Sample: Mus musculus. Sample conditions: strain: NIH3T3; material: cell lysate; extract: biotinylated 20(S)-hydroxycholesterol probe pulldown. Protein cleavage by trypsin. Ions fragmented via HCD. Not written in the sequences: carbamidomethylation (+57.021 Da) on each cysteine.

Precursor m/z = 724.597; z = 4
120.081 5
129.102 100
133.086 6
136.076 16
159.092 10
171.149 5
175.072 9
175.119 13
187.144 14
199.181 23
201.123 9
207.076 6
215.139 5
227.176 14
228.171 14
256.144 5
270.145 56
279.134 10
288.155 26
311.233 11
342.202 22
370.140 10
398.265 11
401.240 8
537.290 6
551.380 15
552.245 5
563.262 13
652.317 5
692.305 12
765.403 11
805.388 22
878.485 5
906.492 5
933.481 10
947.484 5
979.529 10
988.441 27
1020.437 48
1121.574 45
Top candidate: SSILLDVKPWDDETDM(ox)TKLEECVR [90%]
Formula: C123H199N31O45S2
Monoisotopic mass: 2894.3678 Da
Share of listed intensity explained: 43%
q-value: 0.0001
Measured neutral mass: 2894.359 Da
Order not fixed by the main ion series: L5-K8, P9-T17, E21-V23
Peak identities:
270.145,b3-H2O
1020.437,y16++
988.441,y16-CH4SO++
288.155,b3
342.202,internal LLD
805.388,y6
563.262,y4
175.119,y1
692.305,y5
159.092,immonium W
933.481,y7
175.072,b2
401.240,b4